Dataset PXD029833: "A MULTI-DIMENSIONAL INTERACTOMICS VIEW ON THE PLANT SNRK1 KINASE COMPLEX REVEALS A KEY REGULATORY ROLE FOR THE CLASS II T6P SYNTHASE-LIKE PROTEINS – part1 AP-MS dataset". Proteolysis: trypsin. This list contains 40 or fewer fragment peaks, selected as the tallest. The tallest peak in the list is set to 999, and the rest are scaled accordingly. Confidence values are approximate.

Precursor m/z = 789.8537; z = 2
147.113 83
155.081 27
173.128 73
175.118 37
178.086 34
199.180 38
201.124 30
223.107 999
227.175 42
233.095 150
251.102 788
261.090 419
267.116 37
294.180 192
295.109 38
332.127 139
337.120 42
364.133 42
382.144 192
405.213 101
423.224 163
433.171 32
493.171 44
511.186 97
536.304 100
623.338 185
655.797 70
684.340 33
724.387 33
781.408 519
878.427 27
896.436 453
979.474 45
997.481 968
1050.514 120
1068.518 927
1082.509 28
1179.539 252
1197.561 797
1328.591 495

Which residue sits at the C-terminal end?
Lysine, K.

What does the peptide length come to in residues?
Residues: 14.

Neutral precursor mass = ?
That works out to 1577.693 Da: (m/z − 1.00728) × 2.

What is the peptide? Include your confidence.
SYMEATDGTSIEFK
Estimated confidence: very strong, 99%

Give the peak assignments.
| m/z | ion |
|---|---|
| 147.113 | y1 |
| 173.128 | SI-CO internal |
| 201.124 | SI internal |
| 223.107 | a2 |
| 233.095 | b2-H2O |
| 251.102 | b2 |
| 261.090 | ME internal |
| 267.116 | YM-CO internal |
| 294.180 | y2 |
| 295.109 | YM internal |
| 332.127 | MEA internal |
| 364.133 | b3-H2O |
| 382.144 | b3 |
| 405.213 | y3-H2O |
| 423.224 | y3 |
| 433.171 | MEAT internal |
| 493.171 | b4-H2O |
| 511.186 | b4 |
| 536.304 | y4 |
| 623.338 | y5 |
| 655.797 | y12-H2O++ |
| 724.387 | y6 |
| 781.408 | y7 |
| 878.427 | y8-H2O |
| 896.436 | y8 |
| 979.474 | y9-H2O |
| 997.481 | y9 |
| 1050.514 | y10-H2O |
| 1068.518 | y10 |
| 1197.561 | y11 |
| 1328.591 | y12 |